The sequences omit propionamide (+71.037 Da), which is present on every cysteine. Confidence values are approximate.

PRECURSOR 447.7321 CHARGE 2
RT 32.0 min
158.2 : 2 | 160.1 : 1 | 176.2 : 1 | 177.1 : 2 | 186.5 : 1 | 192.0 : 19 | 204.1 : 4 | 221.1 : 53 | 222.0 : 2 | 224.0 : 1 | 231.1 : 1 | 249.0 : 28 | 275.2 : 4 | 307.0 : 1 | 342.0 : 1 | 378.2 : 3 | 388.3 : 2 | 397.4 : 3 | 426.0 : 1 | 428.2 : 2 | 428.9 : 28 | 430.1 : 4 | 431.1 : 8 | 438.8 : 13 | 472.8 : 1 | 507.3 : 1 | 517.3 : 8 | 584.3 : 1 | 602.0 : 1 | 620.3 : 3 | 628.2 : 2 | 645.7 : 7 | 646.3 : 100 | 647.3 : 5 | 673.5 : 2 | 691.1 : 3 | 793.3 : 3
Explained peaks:
y2 +GK: 204.1
y3 +A: 275.2
y4 +L: 388.3
y5 +E: 517.3
y6 +E: 646.3
y7 +F: 793.3
y7^2: 397.4
b2 +TF: 249.0
b3 +E: 378.2
b5 +EL: 620.3
a2: 221.1
parent-H2O^2: 438.8
y6 iso1: 647.3
Peptide: TFEELAGK
Probability correct: 99%
Modifications: none
Molecular formula: C40H63N9O14
Theoretical neutral mass: 893.4494 Da
Mass error: +0.2 ppm
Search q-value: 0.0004
Protein's organism: Eubacterium maltosivorans
Stretches of unproven order: G7-K8

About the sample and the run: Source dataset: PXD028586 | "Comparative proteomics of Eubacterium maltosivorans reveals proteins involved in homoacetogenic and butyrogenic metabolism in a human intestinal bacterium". The sample was sourced from Eubacterium maltosivorans. Recorded for this sample: material: cells; time: late exponential phase. Cleavage enzyme: trypsin. Fragmentation by CID; spectra measured on LTQ Orbitrap. MS2 resolution: low (0.5 m/z tolerance).